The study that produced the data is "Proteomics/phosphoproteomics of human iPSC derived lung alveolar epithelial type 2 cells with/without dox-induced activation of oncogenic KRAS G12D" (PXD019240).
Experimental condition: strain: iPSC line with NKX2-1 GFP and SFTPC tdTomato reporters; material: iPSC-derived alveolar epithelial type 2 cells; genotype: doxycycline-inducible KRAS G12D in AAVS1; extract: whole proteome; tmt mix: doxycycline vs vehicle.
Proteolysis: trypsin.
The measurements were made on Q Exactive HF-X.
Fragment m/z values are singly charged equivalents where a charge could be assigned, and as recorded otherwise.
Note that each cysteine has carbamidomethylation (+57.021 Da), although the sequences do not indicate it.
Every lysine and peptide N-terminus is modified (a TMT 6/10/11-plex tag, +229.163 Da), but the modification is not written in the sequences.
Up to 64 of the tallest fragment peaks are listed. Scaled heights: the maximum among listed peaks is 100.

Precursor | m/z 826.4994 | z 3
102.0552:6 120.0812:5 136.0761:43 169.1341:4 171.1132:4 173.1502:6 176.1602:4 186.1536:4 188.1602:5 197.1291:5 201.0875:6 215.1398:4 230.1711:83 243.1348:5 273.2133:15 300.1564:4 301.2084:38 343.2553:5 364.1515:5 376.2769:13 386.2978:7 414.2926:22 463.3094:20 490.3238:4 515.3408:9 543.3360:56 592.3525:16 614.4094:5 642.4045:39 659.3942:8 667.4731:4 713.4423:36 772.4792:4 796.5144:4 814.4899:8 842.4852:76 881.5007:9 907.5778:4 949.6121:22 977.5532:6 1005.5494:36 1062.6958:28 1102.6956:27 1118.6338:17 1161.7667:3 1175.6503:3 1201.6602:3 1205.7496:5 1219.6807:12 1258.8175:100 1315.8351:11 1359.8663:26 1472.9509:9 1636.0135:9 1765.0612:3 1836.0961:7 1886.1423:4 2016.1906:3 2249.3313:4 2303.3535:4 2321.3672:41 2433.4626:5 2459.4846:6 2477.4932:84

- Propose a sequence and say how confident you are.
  {"ALEVAEYLTPVLKESK": "99%"}

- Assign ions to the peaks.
  imm(E) = 102.0552; imm(Y) = 136.0761; int. PV-CO = 169.1341; int. VA = 171.1132; int. PV = 197.1291; int. AE = 201.0875; int. LT = 215.1398; tag ion = 230.1711; int. LE = 243.1348; a1 = 273.2133; int. EVA = 300.1564; b1 = 301.2084; int. AEY = 364.1515; y1 = 376.2769; a2 = 386.2978; b2 = 414.2926; y2 = 463.3094; a3 = 515.3408; b3 = 543.3360; y3 = 592.3525; a4 = 614.4094; b4 = 642.4045; int. PVLK = 667.4731; b5 = 713.4423; int. PVLKE = 796.5144; a6 = 814.4899; b6 = 842.4852; y4 = 949.6121; a7 = 977.5532; b7 = 1005.5494; y5 = 1062.6958; b8 = 1118.6338; y6 = 1161.7667; b9-H2O = 1201.6602; b9 = 1219.6807; y7 = 1258.8175; y8 = 1359.8663; y9 = 1472.9509; y10 = 1636.0135; y11 = 1765.0612; y12 = 1836.0961; b13 = 1886.1423; prec = 2477.4932

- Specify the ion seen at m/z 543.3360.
  The peak at m/z 543.3360 is b3: the first 3 residues (ALE), charge 1+.

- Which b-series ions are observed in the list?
  b1, b2, b3, b4, b5, b6, b7, b8, b9 and b13.

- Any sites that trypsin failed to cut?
  The missed-cleavage count is 1, with no cut after K13.